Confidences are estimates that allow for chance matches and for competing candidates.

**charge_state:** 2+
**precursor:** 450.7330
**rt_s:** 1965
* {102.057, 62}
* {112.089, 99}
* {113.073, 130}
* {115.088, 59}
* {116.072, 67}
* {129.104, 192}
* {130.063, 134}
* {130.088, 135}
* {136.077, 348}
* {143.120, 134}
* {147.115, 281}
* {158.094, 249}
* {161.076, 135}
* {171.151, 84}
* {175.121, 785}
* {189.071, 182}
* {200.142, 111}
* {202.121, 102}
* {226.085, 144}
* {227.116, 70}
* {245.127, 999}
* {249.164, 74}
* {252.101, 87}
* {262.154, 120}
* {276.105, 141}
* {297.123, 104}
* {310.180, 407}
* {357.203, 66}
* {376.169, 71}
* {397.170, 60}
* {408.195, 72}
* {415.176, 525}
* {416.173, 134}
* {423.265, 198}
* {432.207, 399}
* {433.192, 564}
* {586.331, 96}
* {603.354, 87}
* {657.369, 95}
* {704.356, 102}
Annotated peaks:
147.115 → y1 +K
310.180 → y2 +Y
423.265 → y3 +I
586.331 → y4 +Y
657.369 → y5 +A
129.104 → y1-18
130.088 → y1-17
226.085 → b2-18
297.123 → b3-18
102.057 → a1
136.077 → immonium Y
Hits:
  ENAYIYK: 99%
Chemical formula: C42H61N9O13
Precursor error: +13.9 ppm
Explained intensity: 26%
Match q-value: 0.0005
Measured neutral mass: 899.451 Da
Stretches of unproven order: E1-N2

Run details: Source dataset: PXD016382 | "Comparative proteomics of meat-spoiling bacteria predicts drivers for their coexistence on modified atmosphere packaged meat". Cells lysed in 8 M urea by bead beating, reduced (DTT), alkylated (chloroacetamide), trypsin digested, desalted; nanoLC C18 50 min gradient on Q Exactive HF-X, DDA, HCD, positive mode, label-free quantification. Proteolysis: trypsin. Run on Q Exactive HF-X, fragmented with HCD.